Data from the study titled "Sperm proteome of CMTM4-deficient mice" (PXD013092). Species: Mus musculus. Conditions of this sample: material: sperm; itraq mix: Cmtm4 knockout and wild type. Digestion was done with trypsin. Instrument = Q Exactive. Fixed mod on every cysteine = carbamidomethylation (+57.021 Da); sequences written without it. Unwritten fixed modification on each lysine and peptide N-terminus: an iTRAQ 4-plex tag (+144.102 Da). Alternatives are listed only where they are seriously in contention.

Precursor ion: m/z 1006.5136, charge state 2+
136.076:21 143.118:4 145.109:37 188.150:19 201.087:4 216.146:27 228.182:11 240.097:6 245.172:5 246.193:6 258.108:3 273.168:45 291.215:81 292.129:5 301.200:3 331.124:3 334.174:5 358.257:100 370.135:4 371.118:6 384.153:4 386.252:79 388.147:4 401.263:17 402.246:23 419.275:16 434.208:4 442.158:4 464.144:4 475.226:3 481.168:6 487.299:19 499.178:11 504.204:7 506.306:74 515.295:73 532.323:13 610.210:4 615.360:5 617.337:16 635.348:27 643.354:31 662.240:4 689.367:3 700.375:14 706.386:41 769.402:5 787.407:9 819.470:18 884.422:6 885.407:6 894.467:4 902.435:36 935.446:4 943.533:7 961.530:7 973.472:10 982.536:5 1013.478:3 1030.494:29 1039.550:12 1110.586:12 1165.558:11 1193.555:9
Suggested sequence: AGLEQGSDAGYLAESQK, 0.99
Modifications: only the fixed ones
Precursor error: +1.2 ppm
Share of listed intensity explained: 89%
Bonds covered: 16 of 16
Source protein: Trifunctional enzyme subunit alpha, mitochondrial (Hadha, Q8BMS1)
Species: Mus musculus
Observed mass: 2011.013 Da
Interpreted peaks: 136.076: Imm-Y, 145.109: cleaved tag, 188.150: a1, 201.087: int AE, 216.146: b1, 240.097: int EQ-H2O, 245.172: a2, 258.108: int EQ, 273.168: b2, 291.215: y1, 292.129: int AGY, 331.124: int GSDA, 334.174: int GYL, 358.257: a3, 386.252: b3, 388.147: int QGSD, 401.263: y2-H2O, 402.246: y2-NH3, 419.275: y2, 487.299: a4, 506.306: y3, 515.295: b4, 615.360: a5, 617.337: y4-H2O, 635.348: y4, 643.354: b5, 700.375: b6, 706.386: y5, 769.402: b7-H2O, 787.407: b7, 819.470: y6, 884.422: b8-H2O, 885.407: b8-NH3, 902.435: b8, 973.472: b9, 982.536: y7, 1030.494: b10, 1039.550: y8, 1110.586: y9, 1165.558: a11, 1193.555: b11